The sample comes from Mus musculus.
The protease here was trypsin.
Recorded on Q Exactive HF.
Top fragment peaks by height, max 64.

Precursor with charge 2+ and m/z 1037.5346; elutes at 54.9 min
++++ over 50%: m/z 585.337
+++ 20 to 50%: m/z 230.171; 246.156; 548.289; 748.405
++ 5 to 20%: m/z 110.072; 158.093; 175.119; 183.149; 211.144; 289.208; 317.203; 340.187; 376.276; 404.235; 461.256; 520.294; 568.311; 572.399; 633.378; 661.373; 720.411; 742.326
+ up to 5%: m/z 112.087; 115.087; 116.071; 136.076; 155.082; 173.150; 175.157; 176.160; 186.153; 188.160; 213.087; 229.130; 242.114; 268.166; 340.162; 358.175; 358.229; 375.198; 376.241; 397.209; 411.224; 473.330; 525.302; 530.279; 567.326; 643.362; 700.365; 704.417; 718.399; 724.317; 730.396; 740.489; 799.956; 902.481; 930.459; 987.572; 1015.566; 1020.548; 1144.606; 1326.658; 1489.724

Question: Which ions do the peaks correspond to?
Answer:
y1: 175.12
y2: 246.16
y3: 375.20
y5: 585.34
y6: 700.37
y8: 930.46
y12: 1326.66
b1: 317.20
b2: 404.24
b3: 461.26
b4: 548.29
b5: 661.37
b6: 748.41
b8: 902.48
b9: 1015.57
b10: 1144.61
b13: 1489.72
y1-NH3: 158.09
y2-NH3: 229.13
y3-NH3: 358.18
y5-H2O: 567.33
y5-NH3: 568.31
b4-H2O: 530.28
b5-H2O: 643.36
b6-H2O: 730.40
a1: 289.21
a2: 376.24
a4: 520.29
a5: 633.38
a6: 720.41
a9: 987.57
int. PG: 155.08
int. PL-CO: 183.15
int. PL: 211.14
int. DP: 213.09
int. SPG: 242.11
int. PGL: 268.17
int. PLE: 340.19
int. PGLE: 397.21
int. PLEA: 411.22
immonium R-NH3: 112.09
tag ion: 230.17

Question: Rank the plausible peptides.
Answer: [TMT6plex]-SSGSLSPGLETEDPLEAR
Chance of being right: 0.99
Other contenders: n/a